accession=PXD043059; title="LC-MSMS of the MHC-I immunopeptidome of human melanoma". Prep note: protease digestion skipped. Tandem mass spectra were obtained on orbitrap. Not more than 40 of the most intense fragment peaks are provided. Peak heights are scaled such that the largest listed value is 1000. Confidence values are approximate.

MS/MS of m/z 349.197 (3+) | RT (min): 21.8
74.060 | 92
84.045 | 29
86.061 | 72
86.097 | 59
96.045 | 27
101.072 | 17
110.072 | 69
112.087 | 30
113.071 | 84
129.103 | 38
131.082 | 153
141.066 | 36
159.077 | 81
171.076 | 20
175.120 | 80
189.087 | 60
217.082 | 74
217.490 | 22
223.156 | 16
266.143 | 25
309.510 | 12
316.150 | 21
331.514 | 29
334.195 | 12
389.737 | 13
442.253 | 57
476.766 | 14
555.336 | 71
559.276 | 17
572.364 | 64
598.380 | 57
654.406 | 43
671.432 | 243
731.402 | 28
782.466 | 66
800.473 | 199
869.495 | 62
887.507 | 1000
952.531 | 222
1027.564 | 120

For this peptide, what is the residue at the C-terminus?
Arginine, i.e. R.

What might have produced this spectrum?
GTSEVIQRR
Chance of being right: 99%

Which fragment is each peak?
175.120 -> y1; 572.364 -> y4; 671.432 -> y5; 800.473 -> y6; 887.507 -> y7; 159.077 -> b2; 442.253 -> y3-NH3; 555.336 -> y4-NH3; 654.406 -> y5-NH3; 782.466 -> y6-H2O; 869.495 -> y7-H2O; 141.066 -> b2-H2O; 131.082 -> a2; 171.076 -> internal TS-H2O; 189.087 -> internal TS; 217.082 -> internal SE; 316.150 -> internal SEV; 74.060 -> imm T; 84.045 -> imm E-H2O; 86.097 -> imm L/I; 101.072 -> imm Q; 112.087 -> imm R-NH3

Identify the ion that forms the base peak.
That's y7 at m/z 887.507, in other words the last 7 residues (SEVIQRR), charge 1+.

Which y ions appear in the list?
y1, y4, y5, y6 and y7.

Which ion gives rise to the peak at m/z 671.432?
The signal at m/z 671.432 corresponds to y5, namely the last 5 residues (VIQRR), charge 1+.